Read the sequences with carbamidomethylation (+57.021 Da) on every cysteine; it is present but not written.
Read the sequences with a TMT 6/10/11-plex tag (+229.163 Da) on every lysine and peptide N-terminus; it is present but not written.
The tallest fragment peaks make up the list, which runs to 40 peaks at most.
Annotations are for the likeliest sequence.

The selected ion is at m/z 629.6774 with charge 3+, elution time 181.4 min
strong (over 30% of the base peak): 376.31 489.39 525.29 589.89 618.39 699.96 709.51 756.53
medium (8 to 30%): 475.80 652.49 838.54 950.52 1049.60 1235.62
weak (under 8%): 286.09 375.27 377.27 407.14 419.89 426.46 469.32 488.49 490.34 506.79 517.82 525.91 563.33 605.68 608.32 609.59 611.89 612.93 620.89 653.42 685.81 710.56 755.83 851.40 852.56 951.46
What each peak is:
* 376.31 = y1
* 489.39 = y2
* 652.49 = y3
* 709.51 = y4
* 838.54 = y5
* 419.89 = y5²⁺
* 469.32 = y6²⁺
* 851.40 = b5
* 950.52 = b6
* 475.80 = b6²⁺
* 1049.60 = b7
* 525.29 = b7²⁺
* 589.89 = b8²⁺
* 1235.62 = b9
* 618.39 = b9²⁺
* 699.96 = b10²⁺
* 756.53 = b11²⁺
* 377.27 = y1 isotope
* 490.34 = y2 isotope
* 653.42 = y3 isotope
* 710.56 = y4 isotope
* 951.46 = b6 isotope
Match: EDVYDVVEGYIK (high, 99%)
Modifications: only the fixed ones
Explained intensity: 90%
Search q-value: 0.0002
From protein: Nucleolar pre-ribosomal-associated protein 1 (URB1, O60287)
Species: Homo sapiens
Neutral mass: 1886.010 Da
Residues whose order the peaks leave open: E1-D5

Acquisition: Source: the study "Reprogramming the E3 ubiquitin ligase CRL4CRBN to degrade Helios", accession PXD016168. Sampled organism(s): Homo sapiens. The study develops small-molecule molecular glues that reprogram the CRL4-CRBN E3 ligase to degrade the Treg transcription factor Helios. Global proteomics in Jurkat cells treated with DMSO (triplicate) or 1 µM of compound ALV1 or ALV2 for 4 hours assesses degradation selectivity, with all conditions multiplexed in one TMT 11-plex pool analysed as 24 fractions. The sample: run type: fraction series; strain: Jurkat; material: cells; health: T-cell acute lymphoblastic leukemia cell line; time: 4 hours; tmt channels: vehicle (DMSO) x3, ALV1 1 µM, ALV2 1 µM; fraction: 7. The peptides result from digestion with trypsin. Measured on Orbitrap Fusion Lumos (CID). Expect fragment mass errors of up to 0.5 m/z.